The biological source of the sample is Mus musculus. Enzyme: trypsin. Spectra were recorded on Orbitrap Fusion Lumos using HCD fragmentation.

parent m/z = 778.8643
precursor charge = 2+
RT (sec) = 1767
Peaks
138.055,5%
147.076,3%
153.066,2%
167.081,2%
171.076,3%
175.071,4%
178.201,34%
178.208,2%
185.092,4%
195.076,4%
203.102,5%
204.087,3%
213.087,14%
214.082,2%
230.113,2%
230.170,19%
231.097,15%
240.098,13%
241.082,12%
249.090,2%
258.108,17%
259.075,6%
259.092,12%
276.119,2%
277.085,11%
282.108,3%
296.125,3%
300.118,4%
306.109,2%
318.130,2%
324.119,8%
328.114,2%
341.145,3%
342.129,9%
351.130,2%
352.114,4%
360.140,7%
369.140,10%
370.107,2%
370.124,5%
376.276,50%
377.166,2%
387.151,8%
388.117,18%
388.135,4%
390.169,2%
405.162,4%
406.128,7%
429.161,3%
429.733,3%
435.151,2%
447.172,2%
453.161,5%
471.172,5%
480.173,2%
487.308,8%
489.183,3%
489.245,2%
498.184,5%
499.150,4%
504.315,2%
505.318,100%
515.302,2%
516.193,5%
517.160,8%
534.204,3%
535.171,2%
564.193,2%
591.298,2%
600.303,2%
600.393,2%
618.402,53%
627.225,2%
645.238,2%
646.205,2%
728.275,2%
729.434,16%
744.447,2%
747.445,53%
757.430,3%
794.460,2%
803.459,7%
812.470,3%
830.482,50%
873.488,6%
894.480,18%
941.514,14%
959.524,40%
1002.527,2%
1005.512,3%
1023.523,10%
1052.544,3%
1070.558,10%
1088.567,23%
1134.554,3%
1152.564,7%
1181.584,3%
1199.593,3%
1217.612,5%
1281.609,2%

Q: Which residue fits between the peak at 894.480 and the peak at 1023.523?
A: A residue mass of 129.043, that of glutamate (E), matches the observed gap of 129.043.

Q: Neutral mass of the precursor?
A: 1555.714 Da; that is (m/z − 1.00728) times 2.

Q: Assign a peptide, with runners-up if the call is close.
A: {"SSTEEEM(ox)EIEK(tmt)": "99%"}

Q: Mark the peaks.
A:
505.32	y2+
747.45	y4+
618.40	y3+
830.48	y5-CH4SO+
376.28	y1+
959.52	y6-CH4SO+
1088.57	y7-CH4SO+
230.17	whole tag
894.48	y5+
388.12	int. EEM(ox)-H2O
258.11	b3-H2O+
729.43	y4-H2O+
231.10	int. TE
213.09	int. TE-H2O
241.08	int. EE-H2O
259.09	int. EE
277.09	int. EM(ox)
1023.52	y6+
342.13	int. TEE-H2O
487.31	y2-H2O+
387.15	b4-H2O+
406.13	int. EEM(ox)
1152.56	y7+
360.14	int. TEE
259.08	int. EM(ox)-H2O
1217.61	y8-CH4SO+
203.10	int. TE-CO
370.12	int. EEE-H2O
516.19	b5-H2O+
300.12	int. STE-H2O
175.07	b2+
388.14	int. EEE
405.16	b4+
147.08	a2+
489.18	int. TEEE
1005.51	y6-H2O+
534.20	b5+
1134.55	y7-H2O+
390.17	int. M(ox)EI
276.12	b3+
600.39	y3-H2O+
447.17	int. STEE
377.17	a4+
249.09	int. EM(ox)-CO
1281.61	y8+
535.17	int. EEEM(ox)
645.24	b6-H2O+
318.13	int. STE

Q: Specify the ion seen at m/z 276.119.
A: m/z 276.119 is b3+: the first 3 residues (SST), charge 1+.

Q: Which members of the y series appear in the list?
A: y1, y2, y3, y4, y5, y6, y7 and y8.

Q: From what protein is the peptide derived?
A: Golgb1 protein (Golgb1, B2RWW2), residues 140 to 150.